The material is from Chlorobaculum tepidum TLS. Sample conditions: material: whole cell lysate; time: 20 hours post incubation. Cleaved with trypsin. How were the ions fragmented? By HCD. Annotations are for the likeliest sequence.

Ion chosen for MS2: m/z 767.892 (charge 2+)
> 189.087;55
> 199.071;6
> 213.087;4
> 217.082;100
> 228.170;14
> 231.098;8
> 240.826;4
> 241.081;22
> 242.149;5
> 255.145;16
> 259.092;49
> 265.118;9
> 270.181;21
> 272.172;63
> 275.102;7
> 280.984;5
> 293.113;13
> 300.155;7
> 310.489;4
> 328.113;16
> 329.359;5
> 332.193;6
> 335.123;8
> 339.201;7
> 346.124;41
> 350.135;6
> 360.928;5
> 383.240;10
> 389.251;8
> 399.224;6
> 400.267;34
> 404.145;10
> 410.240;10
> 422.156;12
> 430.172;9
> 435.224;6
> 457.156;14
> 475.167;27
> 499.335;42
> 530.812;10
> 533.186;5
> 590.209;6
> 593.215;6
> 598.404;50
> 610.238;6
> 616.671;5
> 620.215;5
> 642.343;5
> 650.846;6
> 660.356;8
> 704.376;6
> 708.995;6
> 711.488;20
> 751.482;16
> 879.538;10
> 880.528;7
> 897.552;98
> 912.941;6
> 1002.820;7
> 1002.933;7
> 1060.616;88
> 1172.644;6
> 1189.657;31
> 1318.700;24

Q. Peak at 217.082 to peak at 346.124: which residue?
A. Delta = 129.042; match: glutamate (E) (residue mass 129.043).

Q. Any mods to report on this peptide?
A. No modification to report.

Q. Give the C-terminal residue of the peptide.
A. Arginine, i.e. R.

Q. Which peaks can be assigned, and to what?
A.
y2	272.172
y3	400.267
y4	499.335
y5	598.404
y6	711.488
y8	897.552
y9	1060.616
y9^2	530.812
y10	1189.657
y11	1318.700
b2	217.082
b3	346.124
b4	475.167
y2-17	255.145
y3-17	383.240
y7-17	751.482
y8-18	879.538
y8-17	880.528
y11-18^2	650.846
b2-18	199.071
b3-18	328.113
b4-18	457.156
b5-18	620.215
a2	189.087
internal VK	228.170
internal EE-28	231.098
internal EE-18	241.081
internal EE	259.092
internal EY-28	265.118
internal GLV	270.181
internal EY-18	275.102
internal EY	293.113
internal EGL	300.155
internal YEG	350.135
internal EGLV	399.224
internal EEY-18	404.145
internal EEY	422.156

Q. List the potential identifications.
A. SEEEYEGLVVKPR
Match probability: 99%

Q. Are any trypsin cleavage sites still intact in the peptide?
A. None present.

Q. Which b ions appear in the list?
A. b2, b3 and b4.

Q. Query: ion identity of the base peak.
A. m/z 217.082 = b2; the first 2 residues (SE), charge 1+.

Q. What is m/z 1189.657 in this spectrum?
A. The identity of the m/z 1189.657 peak is y10: the last 10 residues (EYEGLVVKPR), charge 1+.